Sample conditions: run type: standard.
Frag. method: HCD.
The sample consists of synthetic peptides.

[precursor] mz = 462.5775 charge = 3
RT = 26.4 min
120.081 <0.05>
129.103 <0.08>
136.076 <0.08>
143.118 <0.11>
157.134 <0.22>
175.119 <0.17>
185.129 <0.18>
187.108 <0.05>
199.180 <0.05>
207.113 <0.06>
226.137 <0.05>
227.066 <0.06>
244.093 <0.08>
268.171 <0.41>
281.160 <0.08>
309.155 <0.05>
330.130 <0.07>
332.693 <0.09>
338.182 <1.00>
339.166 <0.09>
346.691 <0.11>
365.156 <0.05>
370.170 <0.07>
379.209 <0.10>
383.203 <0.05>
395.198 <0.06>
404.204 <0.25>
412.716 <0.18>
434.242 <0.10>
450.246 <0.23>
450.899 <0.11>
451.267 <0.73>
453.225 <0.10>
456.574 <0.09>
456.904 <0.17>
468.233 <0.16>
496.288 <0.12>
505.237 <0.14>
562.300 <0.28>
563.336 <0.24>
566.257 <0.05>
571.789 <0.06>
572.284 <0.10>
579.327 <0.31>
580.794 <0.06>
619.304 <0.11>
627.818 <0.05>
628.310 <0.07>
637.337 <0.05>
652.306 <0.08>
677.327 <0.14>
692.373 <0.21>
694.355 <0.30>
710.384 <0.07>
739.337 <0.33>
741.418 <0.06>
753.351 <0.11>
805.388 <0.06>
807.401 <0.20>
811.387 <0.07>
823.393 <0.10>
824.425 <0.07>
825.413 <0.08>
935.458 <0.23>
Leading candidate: LQHALEDQIYR
Probability correct: 99%
Modified residues: none; Formula: C61H96N18O19; Calculated mass: 1384.7099 Da; Mass error: +0.5 ppm; Matched intensity: 65%; Bond coverage: 8 of 10
Peak annotations: 136.076 imm. Y, 157.134 internal AL-CO, 175.119 y(1), 185.129 internal AL, 226.137 y(3) 2+, 244.093 internal DQ, 338.182 y(2), 339.166 y(5)-NH3 2+, 346.691 b(6) 2+, 379.209 b(3), 395.198 b(7)-H2O 2+, 404.204 b(7) 2+, 434.242 y(3)-NH3, 450.246 b(4), 451.267 y(3), 456.574 p-H2O 3+, 456.904 p-NH3 3+, 468.233 b(8) 2+, 562.300 y(4)-NH3, 563.336 b(5), 579.327 y(4), 627.818 y(10)-H2O 2+, 628.310 y(10)-NH3 2+, 677.327 y(5)-NH3, 692.373 b(6), 694.355 y(5), 805.388 y(6)-H2O, 807.401 b(7), 823.393 y(6), 935.458 b(8)